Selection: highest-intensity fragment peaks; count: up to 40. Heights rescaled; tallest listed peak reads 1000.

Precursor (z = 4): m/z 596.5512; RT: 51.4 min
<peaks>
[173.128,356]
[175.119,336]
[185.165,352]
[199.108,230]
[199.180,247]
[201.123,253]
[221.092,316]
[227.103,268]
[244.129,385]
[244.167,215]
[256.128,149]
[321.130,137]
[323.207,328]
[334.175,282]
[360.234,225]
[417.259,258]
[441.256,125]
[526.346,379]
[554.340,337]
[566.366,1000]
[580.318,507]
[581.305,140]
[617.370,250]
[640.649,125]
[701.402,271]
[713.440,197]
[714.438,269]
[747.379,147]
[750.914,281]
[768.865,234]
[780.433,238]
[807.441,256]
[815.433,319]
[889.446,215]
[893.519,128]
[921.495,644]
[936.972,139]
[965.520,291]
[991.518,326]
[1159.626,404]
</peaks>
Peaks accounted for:
| m/z | ion |
|---|---|
| 175.119 | y1 +R |
| 360.234 | y2 +K[+57.0215] |
| 417.259 | y3 +G |
| 617.370 | y5 +TV |
| 780.433 | y6 +Y |
| 893.519 | y7 +I |
| 1159.626 | y9 +HE |
| 580.318 | y9^2 |
| 750.914 | y12^2 +DLI |
| 815.433 | y13^2 +E |
| 221.092 | b2 +YG |
| 334.175 | b3 +I |
Interpretation: YGIIC[+57.0215]M[+15.9949]EDLIHEIYTVGK[+57.0215]R
Estimated probability: 85%
Lower-ranked matches: another sequence or form, probability 15%
Modified residues: carbamidomethylation on C5, oxidation on M6 and carbamidomethylation on K18
Molecular formula: C105H167N27O32S2
Calculated monoisotopic mass: 2382.1712 Da
Error: +1.9 ppm
Intensity explained: 31%
Bond coverage: 11 of 18
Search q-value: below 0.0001
From protein: Large ribosomal subunit protein uL30 (RPL7, P18124)
Order not shown by the fragments: Y1-G2, I4-M6, D8-I10, H11-E12, T15-V16

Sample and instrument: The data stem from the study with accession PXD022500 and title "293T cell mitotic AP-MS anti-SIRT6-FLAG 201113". Sample organism: Homo sapiens. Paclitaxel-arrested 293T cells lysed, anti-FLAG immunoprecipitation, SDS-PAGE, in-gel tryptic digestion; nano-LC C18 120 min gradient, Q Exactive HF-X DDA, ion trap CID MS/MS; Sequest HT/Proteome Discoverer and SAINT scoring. The sample: strain: HEK293T; material: cells; treatment: paclitaxel (mitotic arrest); time: mitosis; medium: DMEM with 10% fetal bovine serum; extract: anti-FLAG immunoprecipitation, in-gel digest. Proteins were subjected to digestion with trypsin. The technique used to fragment the peptides was HCD.